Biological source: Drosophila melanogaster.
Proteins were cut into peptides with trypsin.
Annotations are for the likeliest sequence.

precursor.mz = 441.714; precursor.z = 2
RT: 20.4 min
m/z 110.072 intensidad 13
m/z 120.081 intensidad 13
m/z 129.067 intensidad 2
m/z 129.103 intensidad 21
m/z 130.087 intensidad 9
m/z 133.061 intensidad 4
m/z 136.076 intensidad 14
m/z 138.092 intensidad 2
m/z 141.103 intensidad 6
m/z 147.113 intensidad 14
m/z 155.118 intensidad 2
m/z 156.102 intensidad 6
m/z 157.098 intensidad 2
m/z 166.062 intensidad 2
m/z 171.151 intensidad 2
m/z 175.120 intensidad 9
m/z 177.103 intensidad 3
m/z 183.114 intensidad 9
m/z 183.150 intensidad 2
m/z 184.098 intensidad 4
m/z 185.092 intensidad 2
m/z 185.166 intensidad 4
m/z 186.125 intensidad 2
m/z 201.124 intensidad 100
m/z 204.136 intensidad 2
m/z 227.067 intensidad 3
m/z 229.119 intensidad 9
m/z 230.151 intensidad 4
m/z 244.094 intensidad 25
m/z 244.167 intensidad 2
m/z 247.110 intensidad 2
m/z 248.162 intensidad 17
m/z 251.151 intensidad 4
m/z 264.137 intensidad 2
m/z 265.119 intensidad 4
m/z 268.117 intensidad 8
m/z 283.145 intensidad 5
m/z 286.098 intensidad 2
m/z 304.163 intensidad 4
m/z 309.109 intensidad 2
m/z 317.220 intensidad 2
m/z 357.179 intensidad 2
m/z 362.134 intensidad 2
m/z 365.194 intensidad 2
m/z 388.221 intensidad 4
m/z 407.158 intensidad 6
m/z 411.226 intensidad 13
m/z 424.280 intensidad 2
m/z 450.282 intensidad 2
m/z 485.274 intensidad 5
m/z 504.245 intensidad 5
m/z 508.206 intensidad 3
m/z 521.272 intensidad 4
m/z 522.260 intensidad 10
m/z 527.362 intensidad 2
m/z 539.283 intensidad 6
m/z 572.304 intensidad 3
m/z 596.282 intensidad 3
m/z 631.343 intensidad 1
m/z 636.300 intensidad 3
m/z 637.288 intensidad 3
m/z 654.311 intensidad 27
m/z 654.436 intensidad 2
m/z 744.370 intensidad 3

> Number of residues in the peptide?
Length: 7 residues.

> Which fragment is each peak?
147.11 = y1 +K | 248.16 = y2 +T | 411.23 = y3 +Y | 539.28 = y4 +Q | 654.31 = y5 +D | 229.12 = b2 +DL | 129.10 = y1-H2O | 130.09 = y1-NH3 | 230.15 = y2-H2O | 521.27 = y4-H2O | 522.26 = y4-NH3 | 636.30 = y5-H2O | 637.29 = y5-NH3 | 201.12 = a2 | 244.09 = DQ internal | 247.11 = YT-H2O internal | 265.12 = YT internal | 357.18 = LDQ internal | 407.16 = DQY internal | 508.21 = DQYT internal | 136.08 = imm. Y

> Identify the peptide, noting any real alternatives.
1) DLDQYTK, 99%

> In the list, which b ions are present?
b2.

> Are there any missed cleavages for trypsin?
The peptide contains none.

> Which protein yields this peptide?
Trifunctional enzyme subunit alpha, mitochondrial (Mtpalpha, Q9V397), residues 582 to 588.

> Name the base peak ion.
At m/z 201.124: a2, corresponding to the first 2 residues (DL), charge 1+, minus CO.